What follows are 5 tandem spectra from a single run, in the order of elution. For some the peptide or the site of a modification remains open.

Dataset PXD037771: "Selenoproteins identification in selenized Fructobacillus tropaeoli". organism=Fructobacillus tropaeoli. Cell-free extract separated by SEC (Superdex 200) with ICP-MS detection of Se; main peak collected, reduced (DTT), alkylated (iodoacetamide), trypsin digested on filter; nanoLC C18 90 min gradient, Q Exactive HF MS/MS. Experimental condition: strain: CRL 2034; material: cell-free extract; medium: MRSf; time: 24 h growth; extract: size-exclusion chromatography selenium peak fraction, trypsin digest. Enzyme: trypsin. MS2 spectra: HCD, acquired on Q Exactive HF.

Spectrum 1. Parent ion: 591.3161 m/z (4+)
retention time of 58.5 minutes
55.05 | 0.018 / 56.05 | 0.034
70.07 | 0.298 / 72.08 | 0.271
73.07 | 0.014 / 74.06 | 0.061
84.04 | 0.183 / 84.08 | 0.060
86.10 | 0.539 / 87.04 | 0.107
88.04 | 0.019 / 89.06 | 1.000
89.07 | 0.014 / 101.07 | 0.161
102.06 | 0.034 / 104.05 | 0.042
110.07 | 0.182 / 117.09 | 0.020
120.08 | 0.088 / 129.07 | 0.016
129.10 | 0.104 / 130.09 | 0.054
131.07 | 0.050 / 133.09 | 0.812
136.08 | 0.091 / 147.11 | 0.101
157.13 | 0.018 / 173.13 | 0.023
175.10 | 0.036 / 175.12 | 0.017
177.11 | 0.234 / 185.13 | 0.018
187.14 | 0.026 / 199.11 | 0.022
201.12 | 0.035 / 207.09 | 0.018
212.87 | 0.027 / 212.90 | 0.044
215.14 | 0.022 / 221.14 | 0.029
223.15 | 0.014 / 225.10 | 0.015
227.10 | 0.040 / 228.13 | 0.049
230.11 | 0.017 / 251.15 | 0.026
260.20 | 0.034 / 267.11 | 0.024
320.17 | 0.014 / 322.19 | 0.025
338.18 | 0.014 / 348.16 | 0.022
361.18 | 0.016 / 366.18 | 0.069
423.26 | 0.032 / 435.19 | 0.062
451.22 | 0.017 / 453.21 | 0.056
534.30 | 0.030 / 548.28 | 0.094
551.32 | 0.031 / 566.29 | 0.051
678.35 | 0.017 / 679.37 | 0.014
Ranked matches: unknown
Observed mass: 2361.235 Da

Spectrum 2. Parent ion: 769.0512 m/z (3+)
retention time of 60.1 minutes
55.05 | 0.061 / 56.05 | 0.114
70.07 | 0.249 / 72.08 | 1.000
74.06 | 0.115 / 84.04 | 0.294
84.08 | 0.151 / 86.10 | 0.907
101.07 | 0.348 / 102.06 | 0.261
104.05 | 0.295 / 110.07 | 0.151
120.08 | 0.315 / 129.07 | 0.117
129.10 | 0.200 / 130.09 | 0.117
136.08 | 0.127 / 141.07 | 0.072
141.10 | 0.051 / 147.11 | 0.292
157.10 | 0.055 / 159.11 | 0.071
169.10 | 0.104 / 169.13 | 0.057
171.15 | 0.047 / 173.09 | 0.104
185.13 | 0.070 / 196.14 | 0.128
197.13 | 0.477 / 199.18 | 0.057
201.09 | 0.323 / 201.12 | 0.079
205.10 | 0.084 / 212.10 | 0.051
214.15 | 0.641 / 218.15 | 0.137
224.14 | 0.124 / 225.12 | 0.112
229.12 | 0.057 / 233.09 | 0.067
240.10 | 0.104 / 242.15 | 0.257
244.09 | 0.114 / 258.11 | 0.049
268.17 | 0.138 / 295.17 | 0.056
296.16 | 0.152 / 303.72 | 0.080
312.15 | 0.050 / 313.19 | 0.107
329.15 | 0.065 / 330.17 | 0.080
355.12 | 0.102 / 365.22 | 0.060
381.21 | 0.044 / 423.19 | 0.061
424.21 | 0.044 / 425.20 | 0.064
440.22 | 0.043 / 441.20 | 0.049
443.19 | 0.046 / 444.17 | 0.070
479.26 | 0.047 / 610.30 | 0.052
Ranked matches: unknown
Observed mass: 2304.132 Da

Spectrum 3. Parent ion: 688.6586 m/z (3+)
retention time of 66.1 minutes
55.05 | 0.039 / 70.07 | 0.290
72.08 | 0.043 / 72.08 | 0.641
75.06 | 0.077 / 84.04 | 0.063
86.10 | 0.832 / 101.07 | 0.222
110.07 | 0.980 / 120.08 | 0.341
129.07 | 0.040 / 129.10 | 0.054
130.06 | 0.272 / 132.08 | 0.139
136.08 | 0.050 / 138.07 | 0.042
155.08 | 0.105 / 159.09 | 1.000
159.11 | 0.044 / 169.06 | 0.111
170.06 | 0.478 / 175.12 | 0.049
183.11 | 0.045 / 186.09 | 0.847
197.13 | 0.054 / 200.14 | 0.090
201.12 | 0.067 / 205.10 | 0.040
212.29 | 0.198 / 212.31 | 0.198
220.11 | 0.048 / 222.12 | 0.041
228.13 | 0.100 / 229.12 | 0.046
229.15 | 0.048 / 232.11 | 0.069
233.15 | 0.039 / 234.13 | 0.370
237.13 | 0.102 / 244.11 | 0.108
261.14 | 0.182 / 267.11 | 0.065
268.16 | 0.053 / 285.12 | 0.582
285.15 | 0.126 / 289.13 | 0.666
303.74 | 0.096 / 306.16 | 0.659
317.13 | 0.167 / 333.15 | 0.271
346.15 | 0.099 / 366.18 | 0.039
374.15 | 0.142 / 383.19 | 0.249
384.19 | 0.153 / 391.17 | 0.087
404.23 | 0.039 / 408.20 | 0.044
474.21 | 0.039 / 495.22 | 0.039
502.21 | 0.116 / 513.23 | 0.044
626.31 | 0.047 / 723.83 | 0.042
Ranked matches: {"WFGQVPGLDWHDLEVHE": "90%"}
Matched intensity: 67%
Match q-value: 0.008
Observed mass: 2062.954 Da
Fragment assignments:
immonium P	70.07
immonium V	72.08
immonium E-H2O	84.04
immonium L/I	86.10
immonium Q	101.07
immonium H	110.07
immonium F	120.08
internal PG	155.08
immonium W	159.09
internal GQ	186.09
internal VP	197.13
internal QV-CO	200.14
internal LD-CO	201.12
internal FG	205.10
internal QV	228.13
internal LD	229.12
internal VH	237.13
y2-H2O	267.11
internal PGL	268.16
y2	285.12
internal GQV	285.15
a2	306.16
internal FGQ	333.15
y3-H2O	366.18
internal PGLD	383.19
y3	384.19
b3	391.17
y4-H2O	495.22
b4-NH3	502.21
y4	513.23
y5	626.31
y12 2+	723.83

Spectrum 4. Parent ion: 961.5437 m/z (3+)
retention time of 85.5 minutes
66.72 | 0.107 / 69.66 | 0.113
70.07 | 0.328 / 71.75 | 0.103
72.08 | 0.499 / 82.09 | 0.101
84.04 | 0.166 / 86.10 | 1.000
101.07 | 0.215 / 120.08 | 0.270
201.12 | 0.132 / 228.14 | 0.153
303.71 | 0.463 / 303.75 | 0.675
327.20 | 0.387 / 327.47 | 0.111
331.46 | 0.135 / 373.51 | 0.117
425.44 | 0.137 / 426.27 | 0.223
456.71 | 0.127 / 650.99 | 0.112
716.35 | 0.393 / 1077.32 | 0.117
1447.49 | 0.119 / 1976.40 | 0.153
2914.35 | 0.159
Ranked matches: unidentified
Observed mass: 2881.609 Da

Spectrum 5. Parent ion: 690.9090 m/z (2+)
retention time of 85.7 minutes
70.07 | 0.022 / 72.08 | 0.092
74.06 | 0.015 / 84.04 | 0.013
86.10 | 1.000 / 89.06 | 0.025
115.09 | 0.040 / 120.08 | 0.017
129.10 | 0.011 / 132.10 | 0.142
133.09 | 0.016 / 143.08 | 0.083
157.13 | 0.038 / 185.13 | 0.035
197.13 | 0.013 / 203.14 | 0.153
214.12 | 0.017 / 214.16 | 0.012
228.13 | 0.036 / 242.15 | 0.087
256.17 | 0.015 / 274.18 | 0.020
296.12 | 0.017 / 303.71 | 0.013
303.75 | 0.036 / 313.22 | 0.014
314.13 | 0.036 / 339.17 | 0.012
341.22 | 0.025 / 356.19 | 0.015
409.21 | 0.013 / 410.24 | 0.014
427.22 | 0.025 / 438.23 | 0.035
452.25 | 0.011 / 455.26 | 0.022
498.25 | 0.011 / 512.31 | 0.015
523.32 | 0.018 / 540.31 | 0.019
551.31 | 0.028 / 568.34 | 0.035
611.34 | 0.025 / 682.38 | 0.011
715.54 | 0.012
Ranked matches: unidentified
Observed mass: 1379.803 Da